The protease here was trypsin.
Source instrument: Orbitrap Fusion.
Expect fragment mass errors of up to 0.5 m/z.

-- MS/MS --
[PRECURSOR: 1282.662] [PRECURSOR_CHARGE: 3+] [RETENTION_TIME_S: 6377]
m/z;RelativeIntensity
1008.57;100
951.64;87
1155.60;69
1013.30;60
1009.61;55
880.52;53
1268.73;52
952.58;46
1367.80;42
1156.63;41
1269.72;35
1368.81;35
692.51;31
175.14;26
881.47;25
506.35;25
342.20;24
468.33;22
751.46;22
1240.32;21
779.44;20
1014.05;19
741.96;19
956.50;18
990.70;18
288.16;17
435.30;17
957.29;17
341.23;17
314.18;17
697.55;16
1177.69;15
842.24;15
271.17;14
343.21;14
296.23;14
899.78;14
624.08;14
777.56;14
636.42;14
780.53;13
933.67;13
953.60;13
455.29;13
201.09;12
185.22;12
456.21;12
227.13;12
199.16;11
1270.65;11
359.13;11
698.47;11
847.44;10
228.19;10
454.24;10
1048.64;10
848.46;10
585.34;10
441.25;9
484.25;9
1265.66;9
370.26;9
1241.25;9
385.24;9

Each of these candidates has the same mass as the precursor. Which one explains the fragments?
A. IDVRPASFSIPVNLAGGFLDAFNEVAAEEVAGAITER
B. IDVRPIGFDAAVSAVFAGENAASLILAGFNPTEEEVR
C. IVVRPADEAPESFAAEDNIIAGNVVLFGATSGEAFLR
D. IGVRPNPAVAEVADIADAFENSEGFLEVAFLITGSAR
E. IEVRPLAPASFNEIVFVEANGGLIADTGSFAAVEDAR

C, i.e. IVVRPADEAPESFAAEDNIIAGNVVLFGATSGEAFLR.

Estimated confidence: secure, 99%
Peak labels:
| m/z | ion |
|---|---|
| 1008.57 | y10 |
| 951.64 | y9 or b9 |
| 1155.60 | y11 |
| 1013.30 | b19^2 |
| 1009.61 | y10 isotope |
| 880.52 | y8 or b8 |
| 1268.73 | y12 |
| 1367.80 | y13 |
| 1156.63 | y11 isotope |
| 1269.72 | y12 isotope |
| 1368.81 | y13 isotope |
| 692.51 | y6 |
| 175.14 | y1 |
| 506.35 | y4 |
| 468.33 | b4 |
| 751.46 | b7 |
| 1240.32 | b24^2 |
| 779.44 | y7 |
| 741.96 | b14^2 |
| 956.50 | b18^2 |
| 288.16 | y2 |
| 435.30 | y3 |
| 1177.69 | b11 |
| 842.24 | b16^2 |
| 899.78 | b17^2 |
| 777.56 | b15^2 |
| 636.42 | b6 |
| 185.22 | a2 |
| 1048.64 | b10 |